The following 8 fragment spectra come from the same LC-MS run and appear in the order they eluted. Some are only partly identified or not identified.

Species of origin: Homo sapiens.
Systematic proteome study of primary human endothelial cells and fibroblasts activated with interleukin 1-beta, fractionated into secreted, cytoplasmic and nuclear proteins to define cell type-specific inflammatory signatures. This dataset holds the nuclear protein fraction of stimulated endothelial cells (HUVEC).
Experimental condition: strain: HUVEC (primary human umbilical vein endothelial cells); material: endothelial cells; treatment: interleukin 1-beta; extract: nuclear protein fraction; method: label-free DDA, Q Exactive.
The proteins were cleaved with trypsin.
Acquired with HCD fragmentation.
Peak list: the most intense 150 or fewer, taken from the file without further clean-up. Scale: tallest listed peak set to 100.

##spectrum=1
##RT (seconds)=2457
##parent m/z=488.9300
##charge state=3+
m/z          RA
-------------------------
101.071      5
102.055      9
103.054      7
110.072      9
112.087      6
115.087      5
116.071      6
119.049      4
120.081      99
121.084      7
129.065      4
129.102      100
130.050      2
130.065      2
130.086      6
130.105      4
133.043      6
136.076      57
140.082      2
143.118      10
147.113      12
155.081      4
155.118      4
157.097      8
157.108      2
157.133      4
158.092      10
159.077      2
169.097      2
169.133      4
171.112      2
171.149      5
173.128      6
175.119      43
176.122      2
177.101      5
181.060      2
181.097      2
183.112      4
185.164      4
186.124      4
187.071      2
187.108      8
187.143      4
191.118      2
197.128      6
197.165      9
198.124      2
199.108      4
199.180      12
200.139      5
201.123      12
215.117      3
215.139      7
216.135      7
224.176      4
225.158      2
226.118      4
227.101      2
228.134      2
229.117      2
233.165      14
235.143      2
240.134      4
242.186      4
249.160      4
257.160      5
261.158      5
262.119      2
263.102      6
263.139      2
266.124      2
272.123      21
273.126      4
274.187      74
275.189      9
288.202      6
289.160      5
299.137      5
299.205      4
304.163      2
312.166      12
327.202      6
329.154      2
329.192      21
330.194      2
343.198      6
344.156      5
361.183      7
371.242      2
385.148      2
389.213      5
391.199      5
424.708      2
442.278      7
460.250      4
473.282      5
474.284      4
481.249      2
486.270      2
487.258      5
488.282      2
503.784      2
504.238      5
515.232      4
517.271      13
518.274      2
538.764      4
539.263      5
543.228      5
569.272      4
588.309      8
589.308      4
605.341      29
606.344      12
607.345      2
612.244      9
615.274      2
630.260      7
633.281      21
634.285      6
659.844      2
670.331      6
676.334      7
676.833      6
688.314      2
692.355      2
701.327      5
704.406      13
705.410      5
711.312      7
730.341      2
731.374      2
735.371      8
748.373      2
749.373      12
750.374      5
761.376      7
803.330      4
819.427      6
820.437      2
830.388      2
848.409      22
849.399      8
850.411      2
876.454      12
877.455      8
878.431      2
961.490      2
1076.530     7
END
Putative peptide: KLFN[Deamidated]LSKEDDVR, probability 99%
Explained intensity: 34%; Bond coverage: 10 of 11; Protein's organism: Homo sapiens
Interpreted peaks: Imm-E 102.055, Imm-R-NH3 112.087, Imm-F 120.081, Imm-F isotope 121.084, y1-H2O 157.108, y1-NH3 158.092, y1 175.119, y1 isotope 176.122, b3-H2O++ 186.124, b2-H2O 224.176, b2-NH3 225.158, b2 242.186, y2-NH3 257.160, y2 274.187, y2 isotope 275.189, b3-H2O 371.242, y3 389.213, y7++ 424.708, y8++ 481.249, b4-H2O 486.270, b4-NH3 487.258, y4 504.238, y9++ 538.764, y9++ isotope 539.263, y5-H2O 615.274, y5 633.281, y5 isotope 634.285, b6 704.406, b6 isotope 705.410, y6 761.376, y7 848.409, y8 961.490, y9 1076.530

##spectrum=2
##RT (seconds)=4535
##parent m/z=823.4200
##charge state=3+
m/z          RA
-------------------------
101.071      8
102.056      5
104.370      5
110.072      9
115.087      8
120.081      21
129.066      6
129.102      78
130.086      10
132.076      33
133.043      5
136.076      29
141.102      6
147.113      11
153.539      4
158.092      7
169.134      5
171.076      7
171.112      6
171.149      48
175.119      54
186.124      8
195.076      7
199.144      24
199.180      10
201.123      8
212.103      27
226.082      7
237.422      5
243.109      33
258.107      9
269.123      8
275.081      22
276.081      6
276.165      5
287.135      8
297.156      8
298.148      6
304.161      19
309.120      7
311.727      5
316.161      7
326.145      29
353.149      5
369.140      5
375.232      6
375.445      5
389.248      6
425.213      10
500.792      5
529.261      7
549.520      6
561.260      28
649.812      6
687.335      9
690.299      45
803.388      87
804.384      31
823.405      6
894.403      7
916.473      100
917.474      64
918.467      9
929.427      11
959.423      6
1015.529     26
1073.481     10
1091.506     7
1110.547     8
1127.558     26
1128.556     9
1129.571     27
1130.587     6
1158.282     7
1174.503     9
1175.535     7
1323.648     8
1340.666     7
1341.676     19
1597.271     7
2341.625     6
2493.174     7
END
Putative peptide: VVNQGTGKDLDPNNVIIEQEER picked at isotope +1, probability 85%
Explained intensity: 57%; Bond coverage: 10 of 21; Protein's organism: Homo sapiens
Interpreted peaks: Imm-Q 101.071, Imm-E 102.056, y1-NH3 158.092, a2 171.149, y1 175.119, internal GK 186.124, b2 199.144, internal PN 212.103, internal NQ 243.109, internal EQ 258.107, y2-NH3 287.135, y2 304.161, internal PNN 326.145, internal PNNV 425.213, y4 561.260, y5 690.299, y6 803.388, y7 916.473, y7 isotope 917.474, y8 1015.529, b11-NH3 1110.547, b11 1127.558, b11 isotope 1128.556, y9 1129.571, y11-NH3 1323.648, y11 1340.666, y11 isotope 1341.676

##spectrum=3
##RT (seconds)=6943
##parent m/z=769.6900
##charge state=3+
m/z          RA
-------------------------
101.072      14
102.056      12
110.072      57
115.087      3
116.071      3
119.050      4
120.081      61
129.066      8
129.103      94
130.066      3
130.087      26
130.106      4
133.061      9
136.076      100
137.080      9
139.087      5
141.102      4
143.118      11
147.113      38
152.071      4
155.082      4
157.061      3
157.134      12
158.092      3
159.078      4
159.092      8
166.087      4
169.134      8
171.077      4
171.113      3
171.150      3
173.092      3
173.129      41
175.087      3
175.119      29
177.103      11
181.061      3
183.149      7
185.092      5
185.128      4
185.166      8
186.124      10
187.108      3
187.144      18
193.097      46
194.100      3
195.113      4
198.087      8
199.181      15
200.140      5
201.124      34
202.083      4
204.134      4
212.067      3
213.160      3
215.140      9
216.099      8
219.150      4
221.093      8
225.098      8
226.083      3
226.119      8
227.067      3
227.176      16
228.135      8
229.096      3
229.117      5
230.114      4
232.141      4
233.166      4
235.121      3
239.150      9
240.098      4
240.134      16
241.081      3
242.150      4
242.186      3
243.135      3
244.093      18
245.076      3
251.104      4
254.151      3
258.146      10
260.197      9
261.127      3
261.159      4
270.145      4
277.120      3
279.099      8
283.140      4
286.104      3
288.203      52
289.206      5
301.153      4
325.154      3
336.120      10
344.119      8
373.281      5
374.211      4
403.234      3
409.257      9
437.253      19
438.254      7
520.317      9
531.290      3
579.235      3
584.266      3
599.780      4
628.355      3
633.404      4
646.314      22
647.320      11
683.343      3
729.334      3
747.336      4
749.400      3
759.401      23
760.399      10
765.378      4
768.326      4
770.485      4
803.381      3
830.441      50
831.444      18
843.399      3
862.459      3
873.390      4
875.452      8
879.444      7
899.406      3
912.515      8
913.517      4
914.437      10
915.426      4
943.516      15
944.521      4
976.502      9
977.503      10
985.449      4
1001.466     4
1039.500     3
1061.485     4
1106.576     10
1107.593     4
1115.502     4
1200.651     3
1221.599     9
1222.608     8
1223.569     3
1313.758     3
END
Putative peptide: GYDQSAYDGKDYIALNEDLR picked at isotope +1, probability 85%
Explained intensity: 32%; Bond coverage: 11 of 19; Protein's organism: Homo sapiens
Interpreted peaks: Imm-Q 101.072, Imm-E 102.056, Imm-Y 136.076, Imm-Y isotope 137.080, y1-NH3 158.092, y1 175.119, a2 193.097, a2 isotope 194.100, b2 221.093, y2 288.203, y2 isotope 289.206, internal DGK 301.153, b3 336.120, y3 403.234, y5 646.314, y5 isotope 647.320, y6 759.401, y6 isotope 760.399, y7 830.441, y7 isotope 831.444, y8 943.516, y8 isotope 944.521, y9 1106.576, y10 1221.599, y10 isotope 1222.608

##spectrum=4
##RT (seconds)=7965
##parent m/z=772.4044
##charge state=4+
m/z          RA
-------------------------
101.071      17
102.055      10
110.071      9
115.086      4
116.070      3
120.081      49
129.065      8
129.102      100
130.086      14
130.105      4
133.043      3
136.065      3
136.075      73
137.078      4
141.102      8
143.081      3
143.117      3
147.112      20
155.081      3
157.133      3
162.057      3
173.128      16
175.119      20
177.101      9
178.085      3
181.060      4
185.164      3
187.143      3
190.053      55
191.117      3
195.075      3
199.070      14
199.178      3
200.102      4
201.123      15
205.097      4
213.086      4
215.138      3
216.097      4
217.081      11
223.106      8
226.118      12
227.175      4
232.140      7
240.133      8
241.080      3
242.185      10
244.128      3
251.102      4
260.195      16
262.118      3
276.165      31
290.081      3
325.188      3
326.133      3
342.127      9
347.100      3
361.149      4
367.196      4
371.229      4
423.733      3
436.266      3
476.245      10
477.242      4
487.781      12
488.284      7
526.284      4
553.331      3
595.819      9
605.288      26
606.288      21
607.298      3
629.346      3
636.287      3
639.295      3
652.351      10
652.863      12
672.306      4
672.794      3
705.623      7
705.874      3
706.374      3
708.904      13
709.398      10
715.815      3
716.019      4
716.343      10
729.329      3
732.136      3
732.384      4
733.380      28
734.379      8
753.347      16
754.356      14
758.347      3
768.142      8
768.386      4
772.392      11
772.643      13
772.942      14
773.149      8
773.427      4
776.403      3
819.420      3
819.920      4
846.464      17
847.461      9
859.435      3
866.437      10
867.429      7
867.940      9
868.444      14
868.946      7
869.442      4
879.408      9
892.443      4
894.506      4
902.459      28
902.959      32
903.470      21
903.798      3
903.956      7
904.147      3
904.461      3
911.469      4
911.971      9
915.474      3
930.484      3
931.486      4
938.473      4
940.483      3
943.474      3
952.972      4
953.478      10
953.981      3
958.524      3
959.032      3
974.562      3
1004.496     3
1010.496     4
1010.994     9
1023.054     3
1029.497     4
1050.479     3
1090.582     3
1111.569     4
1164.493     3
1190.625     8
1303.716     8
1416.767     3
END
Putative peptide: YSQKEDKYEEEIKILTDKLKEAETR, probability 99%
Explained intensity: 32%; Bond coverage: 16 of 24; Protein's organism: Homo sapiens
Interpreted peaks: Imm-Q 101.071, Imm-E 102.055, Imm-Y 136.075, Imm-Y isotope 137.078, y1 175.119, a2 223.106, b2 251.102, y2 276.165, b3-H2O 361.149, y6++ 367.196, internal EIK 371.229, y7++ 423.733, y4 476.245, y8++ 487.781, y8++ isotope 488.284, y14+++ 553.331, y10++ 595.819, y5 605.288, y5 isotope 606.288, b5 636.287, y11++ 652.351, y12++ 708.904, y6-NH3 716.343, y6 733.380, y6 isotope 734.379, parent-NH3++++ 768.142, parent-NH3++++ isotope 768.386, y7 846.464, y7 isotope 847.461, b7 879.408, b14++ 892.443, b15-NH3++ 940.483, y16++ 958.524, y16++ isotope 959.032, y8 974.562, y17++ 1023.054, y10 1190.625, y11 1303.716

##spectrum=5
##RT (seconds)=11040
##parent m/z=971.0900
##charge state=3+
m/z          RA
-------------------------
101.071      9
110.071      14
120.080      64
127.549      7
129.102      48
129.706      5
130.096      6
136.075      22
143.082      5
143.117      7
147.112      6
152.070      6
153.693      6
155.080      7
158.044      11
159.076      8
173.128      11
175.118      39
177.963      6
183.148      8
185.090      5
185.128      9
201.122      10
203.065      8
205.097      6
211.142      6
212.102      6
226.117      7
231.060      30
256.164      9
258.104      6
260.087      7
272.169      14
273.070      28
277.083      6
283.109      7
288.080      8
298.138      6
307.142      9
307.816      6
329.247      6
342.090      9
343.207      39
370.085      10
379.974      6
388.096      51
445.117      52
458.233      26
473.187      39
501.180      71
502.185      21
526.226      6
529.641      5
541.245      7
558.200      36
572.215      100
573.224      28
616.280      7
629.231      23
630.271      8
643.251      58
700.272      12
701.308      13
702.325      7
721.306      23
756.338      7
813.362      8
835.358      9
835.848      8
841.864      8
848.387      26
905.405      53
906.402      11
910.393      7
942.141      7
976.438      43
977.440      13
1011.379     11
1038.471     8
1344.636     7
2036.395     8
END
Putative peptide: [Carbamyl]-MDDDIAALVVDNGSGMC[Carbamidomethyl]KAGFAGDDAPR, probability 90%
Explained intensity: 26%; Bond coverage: 9 of 27; Protein's organism: Homo sapiens
Interpreted peaks: Imm-F 120.080, y1 175.118, internal IAA 256.164, y2 272.169, internal GDD 288.080, y3 343.207, y4 458.233, y6 630.271, y7 701.308, y8 848.387, y9 905.405, y9 isotope 906.402, y10 976.438, y10 isotope 977.440

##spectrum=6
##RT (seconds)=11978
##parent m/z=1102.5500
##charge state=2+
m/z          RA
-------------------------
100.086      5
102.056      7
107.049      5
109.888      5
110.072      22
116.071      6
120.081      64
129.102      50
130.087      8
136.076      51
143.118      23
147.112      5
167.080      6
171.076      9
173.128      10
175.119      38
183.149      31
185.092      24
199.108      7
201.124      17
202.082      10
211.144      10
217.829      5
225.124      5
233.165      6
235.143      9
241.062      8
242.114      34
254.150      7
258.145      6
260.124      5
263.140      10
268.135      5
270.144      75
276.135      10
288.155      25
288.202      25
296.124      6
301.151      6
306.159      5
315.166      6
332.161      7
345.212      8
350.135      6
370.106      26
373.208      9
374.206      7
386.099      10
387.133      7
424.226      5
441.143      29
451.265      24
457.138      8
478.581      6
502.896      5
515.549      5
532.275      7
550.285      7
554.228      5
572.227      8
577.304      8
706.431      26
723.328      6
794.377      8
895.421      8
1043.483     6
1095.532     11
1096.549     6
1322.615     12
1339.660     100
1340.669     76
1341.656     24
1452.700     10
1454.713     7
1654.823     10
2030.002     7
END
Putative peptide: STVYVSN[Deamidated]LPFSLTNNDLYR, probability 85%
Explained intensity: 51%; Bond coverage: 8 of 18; Protein's organism: Homo sapiens
Interpreted peaks: Imm-F 120.081, Imm-Y 136.076, b2-H2O 171.076, internal TV-CO 173.128, y1 175.119, internal LP-CO 183.149, internal TV 201.124, internal LP 211.144, internal VY-CO 235.143, internal VY 263.140, b3-H2O 270.144, b3 288.155, internal PFS 332.161, y3 451.265, b5-H2O 532.275, b5 550.285, y6 794.377, y7 895.421, y9 1095.532, y11 1339.660, y11 isotope 1340.669, y14 1654.823

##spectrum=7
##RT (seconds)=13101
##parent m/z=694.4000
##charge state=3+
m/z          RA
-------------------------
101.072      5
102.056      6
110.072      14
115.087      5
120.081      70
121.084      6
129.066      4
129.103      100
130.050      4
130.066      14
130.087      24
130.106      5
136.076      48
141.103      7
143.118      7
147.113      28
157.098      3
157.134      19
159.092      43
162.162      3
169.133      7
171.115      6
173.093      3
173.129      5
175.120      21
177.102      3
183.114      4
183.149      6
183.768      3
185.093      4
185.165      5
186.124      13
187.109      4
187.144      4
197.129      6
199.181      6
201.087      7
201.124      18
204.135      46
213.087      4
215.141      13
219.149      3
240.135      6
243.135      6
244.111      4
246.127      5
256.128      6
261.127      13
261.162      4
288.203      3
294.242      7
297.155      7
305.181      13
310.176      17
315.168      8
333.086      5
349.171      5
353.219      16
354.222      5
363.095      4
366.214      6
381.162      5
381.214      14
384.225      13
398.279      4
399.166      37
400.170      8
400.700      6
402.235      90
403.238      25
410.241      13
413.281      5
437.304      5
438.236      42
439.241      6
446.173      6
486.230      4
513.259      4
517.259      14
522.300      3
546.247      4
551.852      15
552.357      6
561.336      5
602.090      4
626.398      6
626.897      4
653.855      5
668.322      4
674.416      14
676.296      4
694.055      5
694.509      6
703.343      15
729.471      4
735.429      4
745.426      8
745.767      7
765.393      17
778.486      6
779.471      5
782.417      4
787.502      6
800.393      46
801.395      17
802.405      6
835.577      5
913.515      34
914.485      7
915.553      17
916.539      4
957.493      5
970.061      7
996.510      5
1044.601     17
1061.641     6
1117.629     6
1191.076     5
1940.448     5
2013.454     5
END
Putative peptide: Q[Deamidated]GVLGIKVKIMLPWDPTGK, probability 80% or QGVLGIKVKIMLPWDPTGK picked at isotope +1, probability 5%
Either deamidation, or the instrument picked a heavier isotope.
Protein's organism: Homo sapiens
Interpreted peaks for the leading candidate: a1 102.056, y1-H2O 129.103, y1-NH3 130.087, y1 147.113, Imm-W 159.092, y2-H2O 186.124, y2-NH3 187.109, y2 204.135, internal PTG 256.128, y3 305.181, b4-H2O 381.214, y4-H2O 384.225, internal GIKV 398.279, internal PWD 399.166, internal PWD isotope 400.170, y7++ 400.700, y4 402.235, y4 isotope 403.238, b5-H2O 438.236, b5-H2O isotope 439.241, y5 517.259, y6 703.343, b8-H2O 778.486, b8-NH3 779.471, y7 800.393, y7 isotope 801.395, y7 2nd isotope 802.405

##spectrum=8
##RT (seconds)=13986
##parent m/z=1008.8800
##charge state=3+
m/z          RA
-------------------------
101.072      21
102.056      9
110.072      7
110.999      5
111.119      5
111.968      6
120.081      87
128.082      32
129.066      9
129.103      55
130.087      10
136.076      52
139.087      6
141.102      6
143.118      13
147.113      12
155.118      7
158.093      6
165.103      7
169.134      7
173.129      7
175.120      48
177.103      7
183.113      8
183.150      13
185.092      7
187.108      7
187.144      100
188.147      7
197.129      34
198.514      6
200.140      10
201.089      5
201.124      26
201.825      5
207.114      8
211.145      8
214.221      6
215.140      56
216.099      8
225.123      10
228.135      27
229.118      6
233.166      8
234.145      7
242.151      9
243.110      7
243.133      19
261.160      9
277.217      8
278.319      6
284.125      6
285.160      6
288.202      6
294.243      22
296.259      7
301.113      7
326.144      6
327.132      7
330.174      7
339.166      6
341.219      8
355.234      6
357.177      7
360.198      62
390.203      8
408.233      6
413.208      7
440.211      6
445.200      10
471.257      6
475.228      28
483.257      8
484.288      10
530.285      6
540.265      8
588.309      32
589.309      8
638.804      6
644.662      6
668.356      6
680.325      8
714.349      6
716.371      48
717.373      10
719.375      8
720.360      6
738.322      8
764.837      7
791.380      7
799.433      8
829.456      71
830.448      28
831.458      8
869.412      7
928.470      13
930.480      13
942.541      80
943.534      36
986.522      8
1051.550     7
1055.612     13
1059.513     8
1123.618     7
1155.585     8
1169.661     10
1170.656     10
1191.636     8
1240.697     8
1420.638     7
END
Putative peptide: TIEELQN[Deamidated]KILTATVDNANILLQIDNAR, probability 35% or TIEELQ[Deamidated]NKILTATVDNANILLQIDNAR, probability 25% or TIEELQNKILTATVDN[Deamidated]ANILLQIDNAR, probability 25%
Positional isomers that this scan does not fully resolve.
Protein's organism: Homo sapiens
Interpreted peaks for the leading candidate: Imm-Q 101.072, Imm-E 102.056, y1-NH3 158.093, y1 175.120, a2 187.144, a2 isotope 188.147, b2-H2O 197.129, b2 215.140, internal DNA 301.113, internal NIL 341.219, internal LLQ 355.234, internal LQN[Deamidated] 357.177, y3 360.198, y4 475.228, y5 588.309, y5 isotope 589.309, y6 716.371, y6 isotope 717.373, y7 829.456, b17++ 928.470, y8 942.541, y9 1055.612, y10 1169.661, y10 isotope 1170.656, y11 1240.697